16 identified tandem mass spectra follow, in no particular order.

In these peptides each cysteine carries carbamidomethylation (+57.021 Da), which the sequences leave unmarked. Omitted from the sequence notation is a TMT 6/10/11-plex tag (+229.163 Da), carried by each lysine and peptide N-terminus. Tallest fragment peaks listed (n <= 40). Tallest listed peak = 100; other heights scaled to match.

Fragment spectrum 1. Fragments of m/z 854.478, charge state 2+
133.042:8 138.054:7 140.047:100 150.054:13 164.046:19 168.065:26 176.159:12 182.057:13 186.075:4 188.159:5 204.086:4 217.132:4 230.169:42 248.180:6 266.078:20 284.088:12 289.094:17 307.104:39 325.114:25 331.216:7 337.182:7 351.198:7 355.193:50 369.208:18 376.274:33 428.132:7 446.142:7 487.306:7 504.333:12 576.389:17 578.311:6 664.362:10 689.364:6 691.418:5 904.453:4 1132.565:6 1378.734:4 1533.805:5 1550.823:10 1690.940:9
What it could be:
* TTQESQIDSLK (prob. 0.90)
Modified residues: only the fixed ones
Elemental formula: C67[13C]8H128N16[15N]2O26
Matched intensity: 20%
Order not shown by the fragments: T2-E4, S5-Q6, S9-L10
Peak assignments:
mz,ion
376.274,y1
576.389,y3
691.418,y4
331.216,b1
689.364,b4
904.453,b6
1132.565,b8
230.169,intact tag

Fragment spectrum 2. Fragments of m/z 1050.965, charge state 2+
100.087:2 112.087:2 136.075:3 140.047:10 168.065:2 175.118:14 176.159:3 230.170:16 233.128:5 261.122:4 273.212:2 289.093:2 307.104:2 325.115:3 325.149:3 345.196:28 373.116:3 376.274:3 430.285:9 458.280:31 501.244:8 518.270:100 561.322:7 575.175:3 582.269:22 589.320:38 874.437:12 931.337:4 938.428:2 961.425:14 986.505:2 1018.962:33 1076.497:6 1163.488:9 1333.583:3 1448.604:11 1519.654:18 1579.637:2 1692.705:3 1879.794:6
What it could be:
* DLMPCDSDGLADPYM[Oxidation]R (prob. 0.99)
Modified residues: oxidation on M15
Elemental formula: C84[13C]4H138N21[15N]O31S3
Matched intensity: 87%
Order not shown by the fragments: P4-D6, S7-D8, G9-L10, A11-D12, P13-M15
Peak assignments:
mz,ion
175.118,y1
582.269,y4
938.428,y8
345.196,b1
458.280,b2
589.320,b3
961.425,b6
1163.488,b8
1333.583,b10
1519.654,b12
518.270,y4-CH4SO
874.437,y8-CH4SO
1076.497,y10-CH4SO
1448.604,y13-CH4SO
1579.637,y14-CH4SO
430.285,a2
561.322,a3
1018.962,p-CH4SO 2+
233.128,int. PY-CO
261.122,int. PY
373.116,int. PCD
575.175,int. PCDSD
112.087,Imm-R-NH3
136.075,Imm-Y
230.170,intact tag

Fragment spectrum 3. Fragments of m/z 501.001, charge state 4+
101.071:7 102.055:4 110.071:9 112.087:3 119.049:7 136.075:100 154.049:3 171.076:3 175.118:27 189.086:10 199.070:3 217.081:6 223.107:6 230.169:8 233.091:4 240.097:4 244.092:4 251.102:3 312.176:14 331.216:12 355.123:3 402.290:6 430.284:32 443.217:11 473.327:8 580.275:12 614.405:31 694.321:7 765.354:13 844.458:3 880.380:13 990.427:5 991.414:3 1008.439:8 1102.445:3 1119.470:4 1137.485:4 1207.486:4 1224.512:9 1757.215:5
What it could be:
* TVAIYSEQDANHMHR (prob. 0.99)
Modified residues: only the fixed ones
Elemental formula: C82[13C]4H134N25[15N]O27S
Matched intensity: 93%
Order not shown by the fragments: A3-I4
Peak assignments:
mz,ion
175.118,y1
312.176,y2
443.217,y3
580.275,y4
694.321,y5
765.354,y6
880.380,y7
1008.439,y8
1137.485,y9
1224.512,y10
331.216,b1
430.284,b2
614.405,b4
990.427,y8-H2O
991.414,y8-NH3
1119.470,y9-H2O
1207.486,y10-NH3
402.290,a2
473.327,a3
189.086,int. SE-CO
199.070,int. SE-H2O
217.081,int. SE
223.107,int. YS-CO
233.091,int. YS-H2O
244.092,int. QD
251.102,int. YS
101.071,Imm-Q
102.055,Imm-E
110.071,Imm-H
112.087,Imm-R-NH3
136.075,Imm-Y
230.169,intact tag

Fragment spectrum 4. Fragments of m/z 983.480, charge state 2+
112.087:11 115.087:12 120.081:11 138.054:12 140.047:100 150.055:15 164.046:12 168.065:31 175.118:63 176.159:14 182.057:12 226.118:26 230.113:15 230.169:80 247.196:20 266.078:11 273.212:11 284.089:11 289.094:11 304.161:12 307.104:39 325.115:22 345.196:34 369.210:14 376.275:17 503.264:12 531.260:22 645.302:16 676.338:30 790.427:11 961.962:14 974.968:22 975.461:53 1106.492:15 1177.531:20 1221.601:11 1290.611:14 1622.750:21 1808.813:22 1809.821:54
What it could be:
* DGENTTQMALPQFER (prob. 0.99)
Modified residues: only the fixed ones
Elemental formula: C80[13C]4H133N22[15N]O29S
Matched intensity: 44%
Order not shown by the fragments: G2-E3, T5-Q7, P11-F13
Peak assignments:
mz,ion
175.118,y1
304.161,y2
676.338,y5
345.196,b1
531.260,b3
645.302,b4
975.461,b7
1106.492,b8
1177.531,b9
1290.611,b10
503.264,a3
974.968,p-NH3 2+
112.087,Imm-R-NH3
120.081,Imm-F
230.169,intact tag

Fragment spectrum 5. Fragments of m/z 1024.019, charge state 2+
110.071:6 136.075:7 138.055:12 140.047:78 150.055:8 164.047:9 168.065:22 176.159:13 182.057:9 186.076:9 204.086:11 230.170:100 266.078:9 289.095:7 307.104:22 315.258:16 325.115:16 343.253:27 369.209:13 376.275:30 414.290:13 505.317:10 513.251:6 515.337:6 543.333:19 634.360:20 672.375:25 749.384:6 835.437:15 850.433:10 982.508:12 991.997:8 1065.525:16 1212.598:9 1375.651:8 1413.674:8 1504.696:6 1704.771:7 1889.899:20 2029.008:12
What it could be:
* IAEEYFSQTDEEK (prob. 0.99)
Modified residues: only the fixed ones
Elemental formula: C85[13C]8H141N17[15N]2O32
Matched intensity: 56%
Order not shown by the fragments: S7-Q8
Peak assignments:
mz,ion
376.275,y1
505.317,y2
634.360,y3
749.384,y4
850.433,y5
1065.525,y7
1212.598,y8
1375.651,y9
1504.696,y10
1704.771,y12
343.253,b1
414.290,b2
543.333,b3
672.375,b4
835.437,b5
982.508,b6
1413.674,b10
315.258,a1
515.337,a3
136.075,Imm-Y
230.170,intact tag

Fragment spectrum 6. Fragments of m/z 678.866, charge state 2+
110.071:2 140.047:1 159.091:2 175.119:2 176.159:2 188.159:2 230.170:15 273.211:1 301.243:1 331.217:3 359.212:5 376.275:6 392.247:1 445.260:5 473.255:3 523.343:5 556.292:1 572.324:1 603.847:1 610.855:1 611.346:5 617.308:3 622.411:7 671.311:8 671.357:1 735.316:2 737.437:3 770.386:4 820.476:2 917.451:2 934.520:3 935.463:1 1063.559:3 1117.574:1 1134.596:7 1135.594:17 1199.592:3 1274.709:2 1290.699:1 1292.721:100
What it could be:
* ENM[Oxidation]DVFK (prob. 0.98)
Modified residues: oxidation on M3
Elemental formula: C54[13C]8H99N11[15N]2O18S
Matched intensity: 28%
Order not shown by the fragments: none
Peak assignments:
mz,ion
376.275,y1
523.343,y2
622.411,y3
737.437,y4
359.212,b1
473.255,b2
735.316,b4
820.476,y5-CH4SO
934.520,y6-CH4SO
556.292,b3-CH4SO
770.386,b5-CH4SO
917.451,b6-CH4SO
331.217,a1
445.260,a2
230.170,intact tag

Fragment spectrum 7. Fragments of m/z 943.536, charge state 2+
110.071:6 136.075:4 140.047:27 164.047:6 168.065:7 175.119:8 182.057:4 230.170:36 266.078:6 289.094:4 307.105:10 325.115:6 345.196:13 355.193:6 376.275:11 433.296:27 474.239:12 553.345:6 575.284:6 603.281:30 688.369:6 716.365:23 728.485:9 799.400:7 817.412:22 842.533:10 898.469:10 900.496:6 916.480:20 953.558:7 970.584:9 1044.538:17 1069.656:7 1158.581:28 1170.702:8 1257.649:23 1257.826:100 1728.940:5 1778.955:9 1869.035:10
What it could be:
* DEEITVQNVPVGK (prob. 0.99)
Modified residues: only the fixed ones
Elemental formula: C77[13C]8H142N18[15N]2O27
Matched intensity: 60%
Order not shown by the fragments: P10-V11
Peak assignments:
mz,ion
376.275,y1
433.296,y2
728.485,y5
842.533,y6
970.584,y7
1069.656,y8
1170.702,y9
345.196,b1
474.239,b2
603.281,b3
716.365,b4
817.412,b5
916.480,b6
1044.538,b7
1158.581,b8
1257.649,b9
953.558,y7-NH3
799.400,b5-H2O
898.469,b6-H2O
575.284,a3
688.369,a4
230.170,intact tag

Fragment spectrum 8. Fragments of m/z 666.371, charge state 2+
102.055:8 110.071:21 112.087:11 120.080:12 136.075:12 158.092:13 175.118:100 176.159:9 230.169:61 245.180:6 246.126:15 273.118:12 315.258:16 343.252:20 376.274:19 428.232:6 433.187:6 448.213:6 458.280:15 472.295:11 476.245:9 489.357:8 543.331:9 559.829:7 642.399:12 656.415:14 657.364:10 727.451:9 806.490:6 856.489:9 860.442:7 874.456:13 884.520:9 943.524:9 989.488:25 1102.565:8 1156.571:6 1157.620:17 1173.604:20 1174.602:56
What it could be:
* IEALAESVDR (prob. 0.99)
Modified residues: only the fixed ones
Elemental formula: C54[13C]4H99N14[15N]O20
Matched intensity: 58%
Order not shown by the fragments: V8-D9
Peak assignments:
mz,ion
175.118,y1
476.245,y4
860.442,y8
989.488,y9
343.252,b1
472.295,b2
543.331,b3
656.415,b4
727.451,b5
856.489,b6
943.524,b7
1157.620,b9
158.092,y1-NH3
273.118,y2-NH3
315.258,a1
657.364,p-H2O 2+
102.055,Imm-E
112.087,Imm-R-NH3
230.169,intact tag

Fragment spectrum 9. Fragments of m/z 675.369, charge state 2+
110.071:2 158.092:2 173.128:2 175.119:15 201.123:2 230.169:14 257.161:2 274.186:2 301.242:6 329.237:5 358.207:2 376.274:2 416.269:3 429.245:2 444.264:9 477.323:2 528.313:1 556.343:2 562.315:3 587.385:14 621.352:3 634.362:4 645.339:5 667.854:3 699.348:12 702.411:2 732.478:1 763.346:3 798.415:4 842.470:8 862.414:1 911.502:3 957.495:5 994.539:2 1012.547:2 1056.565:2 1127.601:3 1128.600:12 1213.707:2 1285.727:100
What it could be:
* VDGM[Oxidation]DVLTVR (prob. 0.99)
Modified residues: oxidation on M4
Elemental formula: C54[13C]4H101N14[15N]O19S
Matched intensity: 42%
Order not shown by the fragments: G3-M4, L7-T8
Peak assignments:
mz,ion
175.119,y1
274.186,y2
587.385,y5
702.411,y6
329.237,b1
444.264,b2
763.346,b5
862.414,b6
158.092,y1-NH3
257.161,y2-NH3
358.207,y3-NH3
842.470,y8-CH4SO
699.348,b5-CH4SO
798.415,b6-CH4SO
911.502,b7-CH4SO
957.495,b7-H2O
1012.547,b8-CH4SO
301.242,a1
416.269,a2
230.169,intact tag

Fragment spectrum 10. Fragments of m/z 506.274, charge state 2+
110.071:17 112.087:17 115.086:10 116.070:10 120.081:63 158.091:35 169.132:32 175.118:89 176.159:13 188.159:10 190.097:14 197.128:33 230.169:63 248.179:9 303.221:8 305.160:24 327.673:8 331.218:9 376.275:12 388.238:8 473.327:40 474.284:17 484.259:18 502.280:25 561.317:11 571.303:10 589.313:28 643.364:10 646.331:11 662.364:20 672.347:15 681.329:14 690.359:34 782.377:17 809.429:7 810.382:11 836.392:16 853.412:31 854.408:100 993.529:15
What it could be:
* TGNSTFR (prob. 0.99)
Modified residues: only the fixed ones
Elemental formula: C40[13C]4H71N12[15N]O14
Matched intensity: 52%
Order not shown by the fragments: none
Peak assignments:
mz,ion
175.118,y1
681.329,y6
331.218,b1
388.238,b2
502.280,b3
589.313,b4
690.359,b5
158.091,y1-NH3
305.160,y2-NH3
571.303,b4-H2O
672.347,b5-H2O
303.221,a1
474.284,a3
561.317,a4
662.364,a5
112.087,Imm-R-NH3
120.081,Imm-F
230.169,intact tag

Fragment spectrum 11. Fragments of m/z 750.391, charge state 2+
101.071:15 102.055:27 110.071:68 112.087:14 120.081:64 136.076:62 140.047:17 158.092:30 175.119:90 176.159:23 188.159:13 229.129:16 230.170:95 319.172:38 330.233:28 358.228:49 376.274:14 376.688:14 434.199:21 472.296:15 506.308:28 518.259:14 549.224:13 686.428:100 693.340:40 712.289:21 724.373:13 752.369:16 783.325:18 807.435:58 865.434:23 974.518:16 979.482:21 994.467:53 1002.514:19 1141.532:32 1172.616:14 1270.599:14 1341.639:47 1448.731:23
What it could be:
* QYGDTAEFLAR (prob. 0.99)
Modified residues: only the fixed ones
Elemental formula: C64[13C]4H103N16[15N]O21
Matched intensity: 56%
Order not shown by the fragments: G3-D4, T5-E7, L9-A10
Peak assignments:
mz,ion
175.119,y1
506.308,y4
807.435,y7
979.482,y9
358.228,b1
693.340,b4
994.467,b7
1141.532,b8
158.092,y1-NH3
229.129,y2-NH3
330.233,a1
101.071,Imm-Q
102.055,Imm-E
112.087,Imm-R-NH3
120.081,Imm-F
136.076,Imm-Y
230.170,intact tag

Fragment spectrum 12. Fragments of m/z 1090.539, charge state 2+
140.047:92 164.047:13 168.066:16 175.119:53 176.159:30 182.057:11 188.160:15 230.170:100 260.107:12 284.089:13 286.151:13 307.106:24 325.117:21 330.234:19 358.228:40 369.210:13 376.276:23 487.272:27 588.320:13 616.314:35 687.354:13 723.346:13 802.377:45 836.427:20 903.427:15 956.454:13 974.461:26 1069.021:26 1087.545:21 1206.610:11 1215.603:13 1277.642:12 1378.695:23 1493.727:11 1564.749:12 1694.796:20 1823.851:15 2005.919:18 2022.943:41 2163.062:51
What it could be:
* QEEADTALQEITTSMQR (prob. 0.99)
Modified residues: only the fixed ones
Elemental formula: C86[13C]4H151N24[15N]O35S
Matched intensity: 56%
Order not shown by the fragments: T12-Q16
Peak assignments:
mz,ion
175.119,y1
723.346,y6
836.427,y7
1206.610,y10
1277.642,y11
1378.695,y12
1493.727,y13
1564.749,y14
358.228,b1
487.272,b2
616.314,b3
687.354,b4
802.377,b5
903.427,b6
974.461,b7
1087.545,b8
1215.603,b9
286.151,y2-NH3
956.454,b7-H2O
330.234,a1
588.320,a3
260.107,int. MQ
230.170,intact tag

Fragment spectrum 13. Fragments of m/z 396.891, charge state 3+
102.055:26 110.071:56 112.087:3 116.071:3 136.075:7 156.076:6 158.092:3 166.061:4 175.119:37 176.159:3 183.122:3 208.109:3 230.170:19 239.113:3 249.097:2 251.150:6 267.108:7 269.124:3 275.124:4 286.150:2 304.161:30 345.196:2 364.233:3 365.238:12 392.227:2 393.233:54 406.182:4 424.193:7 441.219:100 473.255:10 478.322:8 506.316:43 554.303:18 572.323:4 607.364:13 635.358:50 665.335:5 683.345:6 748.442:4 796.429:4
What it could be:
* YLEIHER (prob. 0.99)
Modified residues: only the fixed ones
Elemental formula: C51[13C]4H86N13[15N]O15
Matched intensity: 91%
Order not shown by the fragments: none
Peak assignments:
mz,ion
175.119,y1
304.161,y2
441.219,y3
554.303,y4
683.345,y5
796.429,y6
393.233,b1
506.316,b2
635.358,b3
748.442,b4
158.092,y1-NH3
286.150,y2-H2O
424.193,y3-NH3
665.335,y5-H2O
365.238,a1
478.322,a2
607.364,a3
239.113,int. HE-CO
249.097,int. HE-H2O
251.150,int. IH
267.108,int. HE
102.055,Imm-E
110.071,Imm-H
112.087,Imm-R-NH3
136.075,Imm-Y
230.170,intact tag

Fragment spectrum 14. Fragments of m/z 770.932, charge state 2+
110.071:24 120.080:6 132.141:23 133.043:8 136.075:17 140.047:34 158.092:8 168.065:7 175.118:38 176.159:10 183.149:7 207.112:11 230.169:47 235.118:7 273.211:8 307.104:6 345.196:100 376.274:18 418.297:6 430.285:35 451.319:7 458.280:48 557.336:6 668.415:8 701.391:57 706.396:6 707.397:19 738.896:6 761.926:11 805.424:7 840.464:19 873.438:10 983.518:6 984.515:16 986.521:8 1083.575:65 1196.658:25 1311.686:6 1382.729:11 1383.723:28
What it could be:
* DIPLGDGSPTIAR (prob. 0.99)
Modified residues: only the fixed ones
Elemental formula: C64[13C]4H114N17[15N]O22
Matched intensity: 63%
Order not shown by the fragments: G5-D6, G7-S8, P9-A12
Peak assignments:
mz,ion
175.118,y1
557.336,y5
701.391,y7
873.438,y9
986.521,y10
1083.575,y11
1196.658,y12
345.196,b1
458.280,b2
668.415,b4
840.464,b6
984.515,b8
158.092,y1-NH3
430.285,a2
761.926,p-H2O 2+
230.169,intact tag

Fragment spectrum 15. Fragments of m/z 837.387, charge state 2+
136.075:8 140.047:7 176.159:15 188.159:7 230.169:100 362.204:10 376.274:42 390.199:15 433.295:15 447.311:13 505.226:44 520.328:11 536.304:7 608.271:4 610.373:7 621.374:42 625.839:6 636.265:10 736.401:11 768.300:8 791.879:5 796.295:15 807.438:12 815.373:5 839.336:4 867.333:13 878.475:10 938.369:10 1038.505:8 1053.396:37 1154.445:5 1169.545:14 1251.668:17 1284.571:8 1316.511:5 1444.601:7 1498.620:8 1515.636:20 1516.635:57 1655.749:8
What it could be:
* CDMCAADTSGK (prob. 0.99)
Modified residues: only the fixed ones
Elemental formula: C60[13C]8H114N16[15N]2O24S3
Matched intensity: 69%
Order not shown by the fragments: none
Peak assignments:
mz,ion
376.274,y1
433.295,y2
520.328,y3
621.374,y4
736.401,y5
807.438,y6
878.475,y7
1038.505,y8
1169.545,y9
1284.571,y10
390.199,b1
505.226,b2
636.265,b3
796.295,b4
867.333,b5
938.369,b6
1053.396,b7
1154.445,b8
362.204,a1
608.271,a3
768.300,a4
839.336,a5
230.169,intact tag

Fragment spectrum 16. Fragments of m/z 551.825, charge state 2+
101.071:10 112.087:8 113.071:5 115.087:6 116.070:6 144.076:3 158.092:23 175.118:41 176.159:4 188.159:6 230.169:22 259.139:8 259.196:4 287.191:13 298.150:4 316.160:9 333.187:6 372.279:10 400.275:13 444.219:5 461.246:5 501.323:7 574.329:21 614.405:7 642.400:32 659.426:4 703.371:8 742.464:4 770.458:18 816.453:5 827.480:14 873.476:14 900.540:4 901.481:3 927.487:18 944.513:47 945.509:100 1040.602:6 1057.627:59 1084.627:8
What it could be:
* GIEIQGTR (prob. 0.99)
Modified residues: only the fixed ones
Elemental formula: C44[13C]4H84N13[15N]O15
Matched intensity: 50%
Order not shown by the fragments: none
Peak assignments:
mz,ion
175.118,y1
333.187,y3
461.246,y4
574.329,y5
703.371,y6
816.453,y7
287.191,b1
400.275,b2
642.400,b4
770.458,b5
827.480,b6
158.092,y1-NH3
259.139,y2-NH3
316.160,y3-NH3
444.219,y4-NH3
259.196,a1
372.279,a2
501.323,a3
614.405,a4
742.464,a5
101.071,Imm-Q
112.087,Imm-R-NH3
230.169,intact tag

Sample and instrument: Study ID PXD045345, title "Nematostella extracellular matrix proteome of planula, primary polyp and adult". In terms of species, the sample is from Nematostella vectensis. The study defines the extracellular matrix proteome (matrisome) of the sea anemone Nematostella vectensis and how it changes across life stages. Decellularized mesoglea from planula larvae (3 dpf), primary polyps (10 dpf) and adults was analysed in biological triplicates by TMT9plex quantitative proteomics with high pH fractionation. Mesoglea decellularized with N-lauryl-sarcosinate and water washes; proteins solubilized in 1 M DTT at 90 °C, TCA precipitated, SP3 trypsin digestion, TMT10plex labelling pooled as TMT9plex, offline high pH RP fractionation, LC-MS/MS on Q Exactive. The proteins underwent trypsin digestion. Spectrometer: Q Exactive.